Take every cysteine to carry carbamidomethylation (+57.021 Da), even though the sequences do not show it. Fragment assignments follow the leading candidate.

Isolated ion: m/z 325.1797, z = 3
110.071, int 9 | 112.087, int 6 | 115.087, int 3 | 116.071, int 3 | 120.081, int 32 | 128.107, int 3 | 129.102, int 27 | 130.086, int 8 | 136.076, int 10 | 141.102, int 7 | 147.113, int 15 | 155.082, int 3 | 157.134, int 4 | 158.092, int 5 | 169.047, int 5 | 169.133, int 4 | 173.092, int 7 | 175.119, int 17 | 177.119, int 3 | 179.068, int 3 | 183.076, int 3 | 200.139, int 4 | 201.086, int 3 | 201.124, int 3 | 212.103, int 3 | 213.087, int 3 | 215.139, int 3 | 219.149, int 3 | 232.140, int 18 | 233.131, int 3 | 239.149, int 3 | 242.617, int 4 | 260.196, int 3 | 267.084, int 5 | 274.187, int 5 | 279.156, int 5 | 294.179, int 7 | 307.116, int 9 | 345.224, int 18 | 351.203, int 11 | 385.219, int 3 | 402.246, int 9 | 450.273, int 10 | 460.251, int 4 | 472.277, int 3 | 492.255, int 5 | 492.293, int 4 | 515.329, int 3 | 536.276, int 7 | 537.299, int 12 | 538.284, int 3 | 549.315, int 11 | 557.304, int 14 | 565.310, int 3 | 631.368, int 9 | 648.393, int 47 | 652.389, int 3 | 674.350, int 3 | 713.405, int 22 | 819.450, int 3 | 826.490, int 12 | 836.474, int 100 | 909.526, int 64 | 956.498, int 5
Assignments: {"immonium R-17": 112.087, "y1-17": 158.092, "y1": 175.119, "y2": 232.140, "a2": 233.131, "y5^2": 279.156, "y3": 345.224, "y4": 460.251, "y5": 557.304, "b5-64": 565.310, "y6": 713.405, "y7": 826.490}
Peptide: M[+15.9949]IRPDLGR
Confidence: 0.99
Mods: oxidation on M1; Error: -0.2 ppm; Matched intensity: 20%; Bond coverage: 7 of 7; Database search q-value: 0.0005; Order taken from the database: none

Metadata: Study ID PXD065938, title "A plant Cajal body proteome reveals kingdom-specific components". Sample species: Nicotiana benthamiana. The sample: material: leaf nuclear fractions and isolated Cajal bodies; extract: fluorescence-activated sorted nuclei and particles, crosslink reversed; method: label-free, Orbitrap Exploris 480, top20 HCD; pooled peak list. The proteins were cleaved with trypsin. Fragments with a clear isotope pattern were recalculated as singly charged ions.